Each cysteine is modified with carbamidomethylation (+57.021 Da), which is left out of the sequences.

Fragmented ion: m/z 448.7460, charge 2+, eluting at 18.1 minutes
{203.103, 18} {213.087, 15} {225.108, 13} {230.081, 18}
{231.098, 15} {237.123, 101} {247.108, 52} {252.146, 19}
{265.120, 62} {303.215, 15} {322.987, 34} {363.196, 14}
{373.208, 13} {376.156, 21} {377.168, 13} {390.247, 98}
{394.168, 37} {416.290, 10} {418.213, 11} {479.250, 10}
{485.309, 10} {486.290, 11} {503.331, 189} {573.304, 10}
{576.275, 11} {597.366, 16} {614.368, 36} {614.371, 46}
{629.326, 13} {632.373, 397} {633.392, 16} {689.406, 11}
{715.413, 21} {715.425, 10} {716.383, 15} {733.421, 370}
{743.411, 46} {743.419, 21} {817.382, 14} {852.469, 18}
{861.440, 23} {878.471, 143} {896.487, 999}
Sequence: YTEISKR
Confidence: secure, 99%
Modifications: none | Explained intensity: 80% | Backbone bonds with an ion: 5 of 6 | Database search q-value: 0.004 | Precursor neutral mass: 895.477 Da
Ions assigned:
y(2)	303.22
y(3)	390.25
y(4)	503.33
y(5)	632.37
y(6)	733.42
b(2)	265.12
y(5)-18	614.37
y(6)-18	715.41
b(2)-18	247.11
b(3)-18	376.16
b(5)-18	576.28
a(2)	237.12
prec	896.49
internal-TE-28	203.10
internal-TE-18	213.09
internal-TE	231.10

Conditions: The sample was prepared from Xenopus laevis. Sample details: material: chromatin immunoprecipitate from sperm nuclei replicated in egg extract; extract: formaldehyde cross-linked chromatin immunoprecipitation, in-gel tryptic digest. The digesting enzyme was trypsin. The instrument was TripleTOF 4600.